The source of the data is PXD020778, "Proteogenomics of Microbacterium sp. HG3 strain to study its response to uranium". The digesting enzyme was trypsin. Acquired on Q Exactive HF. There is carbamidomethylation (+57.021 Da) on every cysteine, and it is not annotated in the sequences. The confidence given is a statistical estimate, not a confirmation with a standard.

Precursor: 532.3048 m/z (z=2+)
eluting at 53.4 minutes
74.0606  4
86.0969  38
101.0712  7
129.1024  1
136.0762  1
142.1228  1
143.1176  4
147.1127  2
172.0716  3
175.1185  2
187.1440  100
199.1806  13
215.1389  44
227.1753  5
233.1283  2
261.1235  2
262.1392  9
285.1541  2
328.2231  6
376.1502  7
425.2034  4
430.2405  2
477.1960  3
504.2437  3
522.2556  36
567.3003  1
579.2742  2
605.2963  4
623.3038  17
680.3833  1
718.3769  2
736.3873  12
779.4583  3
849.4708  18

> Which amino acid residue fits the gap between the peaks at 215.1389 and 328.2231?
With a residue mass of 113.0841, leucine or isoleucine (L/I) matches the gap of 113.0842.

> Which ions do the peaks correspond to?
147.1127 y1
262.1392 y2
425.2034 y3
522.2556 y4
623.3038 y5
736.3873 y6
849.4708 y7
215.1389 b2
328.2231 b3
129.1024 y1-H2O
504.2437 y4-H2O
605.2963 y5-H2O
718.3769 y6-H2O
74.0606 a1
187.1440 a2
199.1806 internal LI-CO
227.1753 internal LI
233.1283 internal PY-CO
261.1235 internal PY
376.1502 internal PYD
477.1960 internal TPYD
86.0969 immonium L/I
136.0762 immonium Y

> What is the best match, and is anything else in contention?
TLIITPYDK (confidence 0.99)

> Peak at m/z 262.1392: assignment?
The ion at m/z 262.1392 is y2, corresponding to the last 2 residues (DK), charge 1+.

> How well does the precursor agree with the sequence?
The calculated value is m/z 532.3053, and the resulting error is -1.0 ppm.